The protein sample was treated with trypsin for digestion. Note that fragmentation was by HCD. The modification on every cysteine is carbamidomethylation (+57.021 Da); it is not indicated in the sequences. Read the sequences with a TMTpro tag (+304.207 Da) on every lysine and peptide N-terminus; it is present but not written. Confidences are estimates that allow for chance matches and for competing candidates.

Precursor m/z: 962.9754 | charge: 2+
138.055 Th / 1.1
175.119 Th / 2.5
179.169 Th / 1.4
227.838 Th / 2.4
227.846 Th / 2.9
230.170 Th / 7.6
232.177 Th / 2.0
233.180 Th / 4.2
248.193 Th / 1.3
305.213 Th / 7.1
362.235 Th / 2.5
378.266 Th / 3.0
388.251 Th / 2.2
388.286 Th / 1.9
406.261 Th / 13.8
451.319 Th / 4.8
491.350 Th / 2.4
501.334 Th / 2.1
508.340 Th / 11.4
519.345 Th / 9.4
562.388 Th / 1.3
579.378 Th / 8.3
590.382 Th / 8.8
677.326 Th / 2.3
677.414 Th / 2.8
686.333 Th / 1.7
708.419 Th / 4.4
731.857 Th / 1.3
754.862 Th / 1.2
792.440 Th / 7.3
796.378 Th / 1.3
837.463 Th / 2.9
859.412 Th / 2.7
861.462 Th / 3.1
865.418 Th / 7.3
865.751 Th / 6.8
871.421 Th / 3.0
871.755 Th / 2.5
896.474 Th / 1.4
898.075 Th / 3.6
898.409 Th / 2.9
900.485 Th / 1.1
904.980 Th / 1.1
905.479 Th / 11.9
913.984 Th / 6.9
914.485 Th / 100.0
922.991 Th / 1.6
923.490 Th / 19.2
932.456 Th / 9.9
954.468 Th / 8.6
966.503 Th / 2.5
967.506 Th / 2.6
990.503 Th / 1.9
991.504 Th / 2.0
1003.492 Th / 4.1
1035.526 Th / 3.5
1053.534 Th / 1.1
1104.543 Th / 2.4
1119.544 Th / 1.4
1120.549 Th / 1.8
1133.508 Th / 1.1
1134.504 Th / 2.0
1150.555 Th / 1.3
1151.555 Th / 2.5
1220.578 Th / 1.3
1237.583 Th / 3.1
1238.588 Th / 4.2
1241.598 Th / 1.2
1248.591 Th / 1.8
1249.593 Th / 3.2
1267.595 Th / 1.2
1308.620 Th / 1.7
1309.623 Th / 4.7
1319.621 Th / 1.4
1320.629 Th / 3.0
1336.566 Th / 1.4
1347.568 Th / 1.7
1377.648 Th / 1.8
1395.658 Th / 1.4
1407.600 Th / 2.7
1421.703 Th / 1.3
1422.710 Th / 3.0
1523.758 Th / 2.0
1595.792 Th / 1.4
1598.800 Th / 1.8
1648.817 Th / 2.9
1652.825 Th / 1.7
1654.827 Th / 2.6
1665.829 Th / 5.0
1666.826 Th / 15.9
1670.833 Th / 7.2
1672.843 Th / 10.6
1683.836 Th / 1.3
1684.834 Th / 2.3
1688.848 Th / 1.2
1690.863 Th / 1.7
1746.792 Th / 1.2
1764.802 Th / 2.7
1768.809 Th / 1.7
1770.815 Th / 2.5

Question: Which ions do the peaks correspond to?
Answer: 305.213 (whole tag); 378.266 (a1); 406.261 (b1); 451.319 (y1); 491.350 (a2); 501.334 (b2-18); 508.340 (y2); 519.345 (b2); 562.388 (a3); 579.378 (y3); 590.382 (b3); 677.414 (b4); 708.419 (y4); 792.440 (b5); 837.463 (y5); 861.462 (b6-98); 913.984 (prec-98(2+)); 966.503 (y6); 967.506 (y6 iso1); 990.503 (b7-98); 991.504 (b7-98 iso1); 1035.526 (y7-98); 1119.544 (b8-98); 1120.549 (b8-98 iso1); 1133.508 (y7); 1150.555 (y8-98); 1237.583 (y9-98); 1238.588 (y9-98 iso1); 1248.591 (b9-98); 1308.620 (y10-98); 1319.621 (b10-98); 1421.703 (y11-98)

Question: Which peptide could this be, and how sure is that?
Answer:
#1 TIASDS[Phospho]EEEAGK (0.99)

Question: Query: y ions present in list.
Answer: y1, y2, y3, y4, y5, y6 and y7.